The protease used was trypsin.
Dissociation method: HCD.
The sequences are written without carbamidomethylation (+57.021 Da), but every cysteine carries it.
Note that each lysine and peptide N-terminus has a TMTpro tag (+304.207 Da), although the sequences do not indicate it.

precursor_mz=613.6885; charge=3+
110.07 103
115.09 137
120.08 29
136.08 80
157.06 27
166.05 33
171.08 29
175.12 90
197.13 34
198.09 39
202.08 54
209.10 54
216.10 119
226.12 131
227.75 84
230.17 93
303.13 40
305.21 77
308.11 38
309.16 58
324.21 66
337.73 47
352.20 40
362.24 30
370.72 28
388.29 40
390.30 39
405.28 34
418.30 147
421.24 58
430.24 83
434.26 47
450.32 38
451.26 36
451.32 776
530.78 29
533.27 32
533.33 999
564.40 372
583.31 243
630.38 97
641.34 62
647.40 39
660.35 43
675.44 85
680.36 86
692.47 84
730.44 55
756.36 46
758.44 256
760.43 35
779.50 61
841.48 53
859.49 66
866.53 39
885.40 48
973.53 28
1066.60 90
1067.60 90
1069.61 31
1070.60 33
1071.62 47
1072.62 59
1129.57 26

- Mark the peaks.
  451.32  y_1 +K
564.40  y_2 +I
692.47  y_3 +Q
779.50  y_4 +S
866.53  y_5 +S
418.30  b_1 +L
533.33  b_2 +D
630.38  b_3 +P
758.44  b_4 +Q
859.49  b_5 +T
973.53  b_6 +N
675.44  y_3-NH3
841.48  b_5-H2O
390.30  a_1
730.44  a_4
198.09  internal TN-H2O
202.08  internal NS
216.10  internal TN
226.12  internal PQ
303.13  internal TNS
305.21  whole tag

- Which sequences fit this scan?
  LDPQTNSSQIK
Assignment confidence: 99%

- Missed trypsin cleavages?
  The peptide contains none.

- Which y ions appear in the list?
  y1, y2, y3, y4 and y5.

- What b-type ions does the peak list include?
  b1, b2, b3, b4, b5 and b6.

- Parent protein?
  Receptor-type tyrosine-protein phosphatase mu (PTPRM, P28827), residues 1177 to 1187; number of other genes with the same peptide: 1.